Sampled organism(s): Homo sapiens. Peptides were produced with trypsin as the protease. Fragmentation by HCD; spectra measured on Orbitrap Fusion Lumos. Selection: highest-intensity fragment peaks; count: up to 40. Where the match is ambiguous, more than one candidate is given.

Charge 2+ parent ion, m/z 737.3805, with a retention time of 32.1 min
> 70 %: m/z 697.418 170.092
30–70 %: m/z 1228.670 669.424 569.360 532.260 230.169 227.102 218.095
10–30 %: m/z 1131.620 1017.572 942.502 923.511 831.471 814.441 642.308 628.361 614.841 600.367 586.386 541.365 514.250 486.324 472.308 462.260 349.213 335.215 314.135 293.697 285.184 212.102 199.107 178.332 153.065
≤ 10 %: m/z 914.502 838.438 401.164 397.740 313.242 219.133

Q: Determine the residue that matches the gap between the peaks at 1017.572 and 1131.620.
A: The spacing comes out at 114.048. That corresponds to asparagine (N), residue mass 114.043.

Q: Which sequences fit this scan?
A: NMPNK(+229.16)QPESSL
Reliability: very strong
Runners-up: none

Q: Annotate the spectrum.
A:
* 218.10 = a2
* 219.13 = y2
* 230.17 = cleaved tag
* 314.14 = internal PES
* 401.16 = internal PESS
* 514.25 = y5-H2O
* 532.26 = y5
* 569.36 = internal PNK(+229.16)
* 600.37 = internal NK(+229.16)Q
* 614.84 = y9 2+
* 642.31 = y6-H2O
* 697.42 = internal PNK(+229.16)Q
* 814.44 = b5
* 914.50 = a6
* 923.51 = internal PNK(+229.16)QPE
* 942.50 = b6
* 1017.57 = y7
* 1131.62 = y8
* 1228.67 = y9

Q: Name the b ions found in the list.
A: b5 and b6.

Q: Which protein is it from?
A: Proton-coupled zinc antiporter SLC30A1 (SLC30A1, Q9Y6M5), residues 497 to 507.